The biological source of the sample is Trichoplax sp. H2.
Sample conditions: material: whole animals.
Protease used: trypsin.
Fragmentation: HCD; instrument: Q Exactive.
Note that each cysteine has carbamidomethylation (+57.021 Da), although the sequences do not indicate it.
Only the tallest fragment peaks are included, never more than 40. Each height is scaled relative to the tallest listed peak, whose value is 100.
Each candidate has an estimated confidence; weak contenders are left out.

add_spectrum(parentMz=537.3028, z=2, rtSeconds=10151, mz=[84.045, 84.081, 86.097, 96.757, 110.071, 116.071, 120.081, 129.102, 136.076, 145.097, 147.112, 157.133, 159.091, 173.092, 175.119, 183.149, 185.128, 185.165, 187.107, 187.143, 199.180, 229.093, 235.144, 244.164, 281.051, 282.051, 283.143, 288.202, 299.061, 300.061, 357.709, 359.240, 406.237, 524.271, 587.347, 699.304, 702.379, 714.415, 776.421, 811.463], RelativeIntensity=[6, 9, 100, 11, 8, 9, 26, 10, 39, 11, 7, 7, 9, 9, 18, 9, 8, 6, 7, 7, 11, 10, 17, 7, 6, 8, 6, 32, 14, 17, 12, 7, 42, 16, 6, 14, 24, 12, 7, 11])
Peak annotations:
y(1)	175.119
y(2)	288.202
y(6)	714.415
y(6) 2+	357.709
y(7)	811.463
y(7) 2+	406.237
a(2)	235.144
internal PPLTD	524.271
immonium L/I	86.097
immonium Y	136.076
Interpretation: VYPPLTDIR [very strong, 98%]
Modified residues: none
Matched intensity: 51%
Bond coverage: 4 of 8
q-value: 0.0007
Observed mass: 1072.591 Da
Order not fixed by the main ion series: V1-Y2, P4-D7
Apparently also in the isolation window: SREPNDPIDIDLAR, charge 3, m/z 537.61; its peaks: y(3) 359.240, y(5) 587.347, b(6) 699.304, y(6) 702.379